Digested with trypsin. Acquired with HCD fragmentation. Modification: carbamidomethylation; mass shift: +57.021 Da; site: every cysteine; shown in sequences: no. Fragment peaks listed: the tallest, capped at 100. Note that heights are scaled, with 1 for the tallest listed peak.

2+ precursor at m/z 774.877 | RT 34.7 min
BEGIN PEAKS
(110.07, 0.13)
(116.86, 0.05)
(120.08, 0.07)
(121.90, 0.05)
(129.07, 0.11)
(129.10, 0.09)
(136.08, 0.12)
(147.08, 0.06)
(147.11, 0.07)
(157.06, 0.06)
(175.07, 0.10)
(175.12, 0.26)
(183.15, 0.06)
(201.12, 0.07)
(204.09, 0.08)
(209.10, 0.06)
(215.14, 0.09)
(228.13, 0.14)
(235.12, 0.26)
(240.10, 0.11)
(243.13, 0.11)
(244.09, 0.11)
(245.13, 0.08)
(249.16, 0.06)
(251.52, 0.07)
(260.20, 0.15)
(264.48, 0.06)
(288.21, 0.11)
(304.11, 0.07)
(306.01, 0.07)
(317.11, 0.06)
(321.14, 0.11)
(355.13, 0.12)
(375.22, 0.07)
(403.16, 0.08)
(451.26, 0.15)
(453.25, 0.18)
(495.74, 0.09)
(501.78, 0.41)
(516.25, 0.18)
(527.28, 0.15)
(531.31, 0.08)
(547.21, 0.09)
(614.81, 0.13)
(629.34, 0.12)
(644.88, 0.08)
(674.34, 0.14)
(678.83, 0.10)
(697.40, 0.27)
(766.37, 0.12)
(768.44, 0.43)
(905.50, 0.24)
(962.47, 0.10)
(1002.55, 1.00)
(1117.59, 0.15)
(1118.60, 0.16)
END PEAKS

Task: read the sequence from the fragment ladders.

Neutral precursor mass: 1547.739 Da, from m/z 774.877 at charge 2+.

y ions read from the C-terminal end; the starting point is water plus a proton (19.018):
y1 175.12: +156.10 = R
y2 288.21: +113.09 = L/I
y3 451.26: +163.05 = Y
y5 697.40: +246.14 = a gap that may be F + V (this step gives no order)
y6 768.44: +71.04 = A
y7 905.50: +137.06 = H
y8 1002.55: +97.05 = P
y9 1117.59: +115.04 = D
Step from the last y ion to MH+: 431.16 = a gap, not read here

b series, read from the N-terminus, beginning at a proton (1.007):
b2 175.07: +174.06 = perhaps S + S
b3 304.11: +129.04 = E
b5 547.21: +243.10 = a gap that may be D + Q, or E + N, or G + W (this step gives no order)

Across the two ladders, b 304.11 to the complement of y 1117.59: 128.05 = Q

Putting the steps together: <174.06>EQDPHA<246.14>YLR. This is not a full sequence. L stands for leucine or isoleucine, which have the same mass.

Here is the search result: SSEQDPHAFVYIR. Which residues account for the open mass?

174.06 = SS (calculated 174.064)
246.14 = FV (calculated 246.137)
The whole peptide comes to 1547.737 Da, against 1547.739 measured.

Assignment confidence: 99%
Ion assignments:
110.07 → immonium H
120.08 → immonium F
136.08 → immonium Y
147.08 → a(2)
157.06 → b(2)-H2O
175.07 → b(2)
175.12 → y(1)
209.10 → int. HA
235.12 → int. PH
244.09 → int. QD
288.21 → y(2)
304.11 → b(3)
451.26 → y(3)
453.25 → y(7)²⁺
501.78 → y(8)²⁺
547.21 → b(5)
614.81 → y(10)-NH3²⁺
678.83 → y(11)-H2O²⁺
697.40 → y(5)
766.37 → p-NH3²⁺
768.44 → y(6)
905.50 → y(7)
1002.55 → y(8)
1117.59 → y(9)
1118.60 → y(9) iso1